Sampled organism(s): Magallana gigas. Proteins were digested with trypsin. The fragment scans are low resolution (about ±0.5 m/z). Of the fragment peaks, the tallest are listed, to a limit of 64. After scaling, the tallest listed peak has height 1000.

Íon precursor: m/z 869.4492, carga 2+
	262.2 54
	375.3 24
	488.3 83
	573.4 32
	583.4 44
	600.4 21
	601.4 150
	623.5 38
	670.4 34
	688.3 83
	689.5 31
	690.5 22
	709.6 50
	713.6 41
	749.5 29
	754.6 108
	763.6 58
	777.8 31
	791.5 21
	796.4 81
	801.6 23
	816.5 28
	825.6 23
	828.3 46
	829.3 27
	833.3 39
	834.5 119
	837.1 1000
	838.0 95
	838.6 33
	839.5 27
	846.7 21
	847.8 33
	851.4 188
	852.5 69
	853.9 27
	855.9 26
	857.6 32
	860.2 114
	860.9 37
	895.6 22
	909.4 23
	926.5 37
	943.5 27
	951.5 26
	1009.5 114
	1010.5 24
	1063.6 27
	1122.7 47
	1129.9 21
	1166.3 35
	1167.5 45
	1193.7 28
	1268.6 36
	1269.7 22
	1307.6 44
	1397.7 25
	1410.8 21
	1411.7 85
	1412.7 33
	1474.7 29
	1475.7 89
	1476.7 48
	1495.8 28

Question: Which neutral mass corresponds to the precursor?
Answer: A neutral mass of 1736.884 Da follows from (m/z − 1.00728) × 2.

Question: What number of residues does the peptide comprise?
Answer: It has 15 residues.

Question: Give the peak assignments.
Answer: 837.1: y7; 951.5: y8 +N; 1167.5: y10 +DT; 1268.6: y11 +T; 1397.7: y12 +E; 763.6: y13 2+ +Q; 754.6: y13-H2O 2+; 860.2: precursor-H2O 2+; 838.0: y7 13C; 1269.7: y11 13C

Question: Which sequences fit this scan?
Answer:
1. VLQETDTNTIELFSK [almost certain]

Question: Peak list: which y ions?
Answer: y7, y8, y10, y11, y12 and y13.

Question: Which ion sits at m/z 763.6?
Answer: The m/z 763.6 peak is y13 2+, meaning the last 13 residues (QETDTNTIELFSK), charge 2+.